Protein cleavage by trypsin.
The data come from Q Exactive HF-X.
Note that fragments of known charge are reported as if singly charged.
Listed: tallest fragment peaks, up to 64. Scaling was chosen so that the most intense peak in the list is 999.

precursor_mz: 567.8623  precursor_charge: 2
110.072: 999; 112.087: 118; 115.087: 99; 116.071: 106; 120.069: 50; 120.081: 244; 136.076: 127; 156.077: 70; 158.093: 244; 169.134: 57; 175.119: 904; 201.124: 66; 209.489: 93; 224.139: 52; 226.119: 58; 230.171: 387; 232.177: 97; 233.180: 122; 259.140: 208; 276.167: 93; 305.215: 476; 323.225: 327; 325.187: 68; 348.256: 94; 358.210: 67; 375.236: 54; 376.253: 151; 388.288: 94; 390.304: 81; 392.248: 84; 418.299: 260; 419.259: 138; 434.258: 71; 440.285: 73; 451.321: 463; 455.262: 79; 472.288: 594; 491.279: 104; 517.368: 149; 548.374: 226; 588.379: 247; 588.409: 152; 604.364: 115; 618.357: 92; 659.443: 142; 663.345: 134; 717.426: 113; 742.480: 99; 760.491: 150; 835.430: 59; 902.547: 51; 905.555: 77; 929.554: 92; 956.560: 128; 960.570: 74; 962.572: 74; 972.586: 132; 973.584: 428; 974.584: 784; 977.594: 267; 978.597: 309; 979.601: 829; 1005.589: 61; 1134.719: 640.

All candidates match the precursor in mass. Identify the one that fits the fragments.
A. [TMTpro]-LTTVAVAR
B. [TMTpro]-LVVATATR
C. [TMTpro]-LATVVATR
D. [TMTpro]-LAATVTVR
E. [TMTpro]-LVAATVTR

E. Number of matched b and y ions: 3 for A, 6 for B, 4 for C, 5 for D and 10 for E.

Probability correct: 99%
Peaks accounted for: [(112.087, "imm R-NH3"), (158.093, "y1-NH3"), (175.119, "y1"), (259.140, "y2-NH3"), (276.167, "y2"), (305.215, "whole tag"), (358.210, "y3-NH3"), (375.236, "y3"), (390.304, "a1"), (418.299, "b1"), (517.368, "b2"), (588.409, "b3"), (618.357, "y6"), (659.443, "b4"), (717.426, "y7"), (742.480, "b5-H2O"), (760.491, "b5"), (1134.719, "prec")]